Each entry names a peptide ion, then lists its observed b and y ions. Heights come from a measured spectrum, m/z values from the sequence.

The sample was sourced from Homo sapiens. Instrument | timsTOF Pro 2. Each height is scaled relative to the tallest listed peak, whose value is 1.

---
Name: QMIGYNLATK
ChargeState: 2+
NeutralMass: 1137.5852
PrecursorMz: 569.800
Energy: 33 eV
mass_to_charge: [248.1605, 319.1976, 373.1904, 430.2119, 432.2816, 546.3246, 707.3181, 709.3879, 766.4094, 820.4022, 879.4935, 1010.5339]
height: [0.466, 0.222, 0.233, 0.368, 0.534, 0.150, 0.177, 0.304, 1.000, 0.102, 0.756, 0.184]
label: ["y2", "y3", "b3", "b4", "y4", "y5", "b6", "y6", "y7", "b7", "y8", "y9"]

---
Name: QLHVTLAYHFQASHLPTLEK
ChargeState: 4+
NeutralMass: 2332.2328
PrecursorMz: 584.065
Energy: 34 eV
mass_to_charge: [294.1736, 350.7156, 379.2088, 389.2395, 490.2871, 562.3090, 579.3250, 587.3399, 605.8220, 635.8431, 669.8513, 700.4240, 704.3726, 705.3699, 748.8859, 763.4461, 817.4153, 821.4229, 837.4829, 877.9648, 926.5095, 995.5520, 1123.6106]
height: [0.678, 0.851, 0.471, 0.719, 0.793, 0.686, 0.703, 0.446, 0.843, 1.000, 0.446, 0.463, 0.727, 0.636, 0.802, 0.653, 0.620, 0.289, 0.256, 0.950, 0.554, 0.339, 0.504]
label: ["y5^2", "y6^2", "b3", "y3", "y4", "y10^2", "b5", "y5", "b10^2", "y11^2", "b11^2", "y6", "y12^2", "b12^2", "b13^2", "b7", "b14^2", "y14^2", "y7", "y15^2", "b8", "y9", "y10"]

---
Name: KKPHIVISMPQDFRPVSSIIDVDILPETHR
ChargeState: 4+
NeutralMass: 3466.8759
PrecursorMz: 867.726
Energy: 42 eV
mass_to_charge: [320.1641, 352.2343, 354.2500, 376.7061, 408.7763, 413.2256, 491.3089, 517.8126, 542.2681, 597.8093, 604.3929, 639.3209, 654.3513, 687.8818, 703.4614, 752.4050, 754.4094, 816.5454, 865.4890, 895.9860, 903.5775, 980.5160, 1024.5591, 1034.6179, 1079.5844, 1081.1012, 1137.6432, 1194.6113, 1195.1566, 1217.6399, 1259.7292, 1302.2043, 1326.6761, 1358.7463, 1374.7562, 1415.2885, 1432.7524]
height: [0.184, 0.179, 0.101, 0.169, 0.176, 0.203, 0.113, 0.159, 0.217, 0.145, 0.127, 1.000, 0.087, 0.142, 0.031, 0.510, 0.081, 0.034, 0.250, 0.198, 0.098, 0.180, 0.130, 0.072, 0.064, 0.325, 0.140, 0.163, 0.111, 0.092, 0.098, 0.105, 0.109, 0.148, 0.042, 0.130, 0.068]
label: ["y5^2", "b6^2", "b3", "y6^2", "b7^2", "y3", "b4", "b9^2", "y4", "y10^2", "b5", "y5", "y11^2", "b12^2", "b6", "y6", "y13^2", "b7", "y7", "y16^2", "b8", "y8", "b18^2", "b9", "y9", "b19^2", "b20^2", "y10", "b21^2", "y21^2", "b11", "b23^2", "y23^2", "b24^2", "b12", "b25^2", "y25^2"]

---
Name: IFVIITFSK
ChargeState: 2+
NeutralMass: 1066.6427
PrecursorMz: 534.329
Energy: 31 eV
mass_to_charge: [261.1598, 360.2282, 381.2133, 473.3122, 482.2609, 595.3450, 708.4291, 807.4975, 954.5659]
height: [0.379, 0.493, 0.289, 0.355, 0.407, 1.000, 0.716, 0.839, 0.375]
label: ["b2", "b3", "y3", "b4", "y4", "y5", "y6", "y7", "y8"]

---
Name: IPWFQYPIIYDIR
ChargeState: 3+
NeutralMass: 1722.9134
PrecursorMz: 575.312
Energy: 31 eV
mass_to_charge: [211.1441, 283.6503, 288.2030, 340.1923, 397.2234, 403.2299, 445.2607, 526.7924, 544.2918, 566.2933, 672.3504, 679.3774, 792.4614, 835.4138, 889.5142, 932.4665, 1045.5505, 1052.5775, 1158.6346, 1180.6361, 1327.7045]
height: [0.054, 0.036, 0.157, 0.067, 0.018, 0.176, 0.083, 0.040, 0.101, 0.564, 0.476, 1.000, 0.369, 0.790, 0.293, 0.057, 0.148, 0.029, 0.024, 0.009, 0.024]
label: ["b2", "y4^2", "y2", "y5^2", "b3", "y3", "y7^2", "y8^2", "b4", "y4", "b5", "y5", "y6", "b6", "y7", "b7", "b8", "y8", "b9", "y9", "y10"]

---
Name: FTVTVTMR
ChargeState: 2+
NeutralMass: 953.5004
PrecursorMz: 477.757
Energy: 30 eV
mass_to_charge: [249.1234, 306.1594, 407.2071, 449.2395, 506.2755, 548.3079, 607.3232, 706.3916, 807.4393]
height: [0.179, 0.124, 0.272, 0.243, 0.443, 0.070, 0.899, 1.000, 0.534]
label: ["b2", "y2", "y3", "b4", "y4", "b5", "y5", "y6", "y7"]

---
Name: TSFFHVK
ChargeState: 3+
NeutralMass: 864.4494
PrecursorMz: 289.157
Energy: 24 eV
mass_to_charge: [246.1812, 383.2401, 483.2238, 530.3085, 677.3770]
height: [0.849, 1.000, 0.739, 0.782, 0.664]
label: ["y2", "y3", "b4", "y4", "y5"]

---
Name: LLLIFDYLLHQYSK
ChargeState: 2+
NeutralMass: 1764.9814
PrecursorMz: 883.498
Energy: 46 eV
mass_to_charge: [227.1754, 340.2595, 397.2082, 453.3435, 525.2667, 600.4119, 662.3256, 715.4389, 775.4097, 878.5022, 888.4938, 991.5863, 1051.5571, 1166.5841, 1313.6525, 1369.7878, 1426.7366, 1539.8206]
height: [0.227, 1.000, 0.222, 0.227, 0.165, 0.097, 0.182, 0.026, 0.418, 0.173, 0.202, 0.028, 0.298, 0.131, 0.062, 0.116, 0.193, 0.054]
label: ["b2", "b3", "y3", "b4", "y4", "b5", "y5", "b6", "y6", "b7", "y7", "b8", "y8", "y9", "y10", "b11", "y11", "y12"]

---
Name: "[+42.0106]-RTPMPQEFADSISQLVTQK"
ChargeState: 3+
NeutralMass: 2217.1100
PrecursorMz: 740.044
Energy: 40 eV
mass_to_charge: [300.1666, 397.2194, 402.2347, 475.2875, 515.2448, 608.2768, 625.3126, 651.7928, 797.4096, 882.4138, 911.4562, 916.5462, 972.4802, 1003.5782, 1010.5064, 1029.4822, 1189.6423, 1215.5463, 1302.5784]
height: [0.324, 0.423, 0.245, 0.536, 0.407, 0.517, 0.434, 0.328, 0.185, 0.234, 0.113, 1.000, 0.396, 0.642, 0.219, 0.102, 0.287, 0.200, 0.238]
label: ["b2", "b3", "y7^2", "y4", "b8^2", "b10^2", "b5", "b11^2", "y14^2", "b7", "y16^2", "y8", "b17^2", "y9", "y18^2", "b8", "y11", "b10", "b11"]